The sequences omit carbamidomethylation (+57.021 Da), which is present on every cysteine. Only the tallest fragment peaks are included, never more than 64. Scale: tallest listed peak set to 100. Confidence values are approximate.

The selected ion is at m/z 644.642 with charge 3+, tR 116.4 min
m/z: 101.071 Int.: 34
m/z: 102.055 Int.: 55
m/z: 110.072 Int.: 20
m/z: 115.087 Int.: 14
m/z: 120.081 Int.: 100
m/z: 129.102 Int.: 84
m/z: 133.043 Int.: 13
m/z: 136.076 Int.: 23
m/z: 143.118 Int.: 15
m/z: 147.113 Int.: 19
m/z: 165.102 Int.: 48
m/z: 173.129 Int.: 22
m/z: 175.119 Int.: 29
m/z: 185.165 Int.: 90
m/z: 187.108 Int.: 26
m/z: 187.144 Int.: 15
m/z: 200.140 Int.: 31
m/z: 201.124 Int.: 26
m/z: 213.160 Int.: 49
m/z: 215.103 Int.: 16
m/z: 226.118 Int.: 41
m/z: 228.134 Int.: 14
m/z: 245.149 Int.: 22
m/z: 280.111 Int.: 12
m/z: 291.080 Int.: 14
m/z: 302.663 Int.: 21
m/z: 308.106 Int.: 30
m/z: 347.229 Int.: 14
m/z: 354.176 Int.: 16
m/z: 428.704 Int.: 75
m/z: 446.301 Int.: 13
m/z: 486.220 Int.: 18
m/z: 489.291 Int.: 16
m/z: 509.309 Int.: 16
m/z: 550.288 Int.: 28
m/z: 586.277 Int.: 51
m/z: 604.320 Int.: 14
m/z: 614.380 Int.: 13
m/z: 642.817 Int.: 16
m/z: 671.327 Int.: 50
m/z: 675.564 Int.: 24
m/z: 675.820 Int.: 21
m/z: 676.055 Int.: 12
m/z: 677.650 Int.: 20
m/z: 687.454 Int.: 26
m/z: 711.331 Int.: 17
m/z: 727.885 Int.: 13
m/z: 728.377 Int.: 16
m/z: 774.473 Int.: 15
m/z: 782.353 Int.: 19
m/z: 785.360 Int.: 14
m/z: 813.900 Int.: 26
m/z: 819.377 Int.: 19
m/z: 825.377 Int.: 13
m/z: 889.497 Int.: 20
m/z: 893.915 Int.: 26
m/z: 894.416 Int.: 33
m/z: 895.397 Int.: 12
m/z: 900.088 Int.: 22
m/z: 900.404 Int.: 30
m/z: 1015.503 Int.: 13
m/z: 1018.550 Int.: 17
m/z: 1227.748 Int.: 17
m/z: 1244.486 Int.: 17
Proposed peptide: NLQGENEEEDSGAIVTVK
Confidence in the match: 0.90
Other contenders: none
Modifications: none | Molecular formula: C79H130N22O34 | Monoisotopic mass: 1930.9120 Da | Share of listed intensity explained: 19% | Bond coverage: 7 of 17 | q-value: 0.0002 | Measured neutral mass: 1930.904 Da | Residues the ladder does not order: N1-L2, Q3-E8, S11-I14, T16-V17
Fragment annotation: 101.07 [imm. Q], 102.06 [imm. E], 129.10 [y1-H2O], 147.11 [y1], 200.14 [a2], 228.13 [b2], 347.23 [y3], 446.30 [y4], 774.47 [y8], 889.50 [y9], 1018.55 [y10]

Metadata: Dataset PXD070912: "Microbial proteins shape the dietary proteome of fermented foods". Sample conditions: material: tempeh; extract: SDS lysate, S-Trap tryptic peptides. The peptides result from digestion with trypsin. Precursors were fragmented using HCD; instrument: Orbitrap Exploris 480.